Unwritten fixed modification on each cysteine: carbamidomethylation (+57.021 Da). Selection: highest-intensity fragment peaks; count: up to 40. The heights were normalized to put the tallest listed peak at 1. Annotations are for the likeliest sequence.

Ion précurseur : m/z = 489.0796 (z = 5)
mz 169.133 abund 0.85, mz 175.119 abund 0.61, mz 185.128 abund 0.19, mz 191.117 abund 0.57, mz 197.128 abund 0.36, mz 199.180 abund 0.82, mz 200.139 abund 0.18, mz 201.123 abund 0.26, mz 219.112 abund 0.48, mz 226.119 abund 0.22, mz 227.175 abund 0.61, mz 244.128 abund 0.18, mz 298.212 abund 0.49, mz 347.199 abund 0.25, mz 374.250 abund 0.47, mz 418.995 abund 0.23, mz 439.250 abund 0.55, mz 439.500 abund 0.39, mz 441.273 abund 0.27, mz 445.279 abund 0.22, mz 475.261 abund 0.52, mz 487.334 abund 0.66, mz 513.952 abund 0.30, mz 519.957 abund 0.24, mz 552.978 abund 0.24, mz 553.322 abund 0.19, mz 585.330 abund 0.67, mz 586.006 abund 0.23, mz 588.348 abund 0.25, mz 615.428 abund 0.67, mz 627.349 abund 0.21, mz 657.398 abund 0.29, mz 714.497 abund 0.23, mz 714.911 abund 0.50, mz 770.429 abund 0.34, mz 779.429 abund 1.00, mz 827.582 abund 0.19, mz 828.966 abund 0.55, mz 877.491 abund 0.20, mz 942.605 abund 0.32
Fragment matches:
175.119  y1 +R
374.250  y3 +AK
487.334  y4 +L
615.428  y5 +K
714.497  y6 +V
827.582  y7 +L
942.605  y8 +D
657.398  y11++ +NEK
714.911  y12++ +D
779.429  y13++ +E
519.957  y13+++
828.966  y14++ +V
552.978  y14+++
877.491  y15++ +P
585.330  y15+++
227.175  b2 +II
298.212  b3 +A
445.279  b4 +F
770.429  y13-H2O++
199.180  a2
169.133  int. PV-CO
185.128  int. IA
191.117  int. AF-CO
197.128  int. PV
200.139  int. AK
219.112  int. AF
244.128  int. KD
Peptide call: IIAFVGSPVEDNEKDLVKLAKR, 0.99
Elemental formula: C110H185N29O33; Error: -3.0 ppm; Cleavages seen: 15 of 21; Protein match: 26S proteasome non-ATPase regulatory subunit 4 (PSMD4, P55036); Protein's organism: Homo sapiens; Measured neutral mass: 2440.362 Da; Residues whose order the peaks leave open: V5-S7, N12-K14, A20-K21

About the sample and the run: Species: Homo sapiens. Sample conditions: clinical group: rheumatoid arthritis; material: CD14+ monocytes; method: LC-MS/MS Q Exactive. Digestion enzyme: trypsin. Precursor fragmentation: HCD.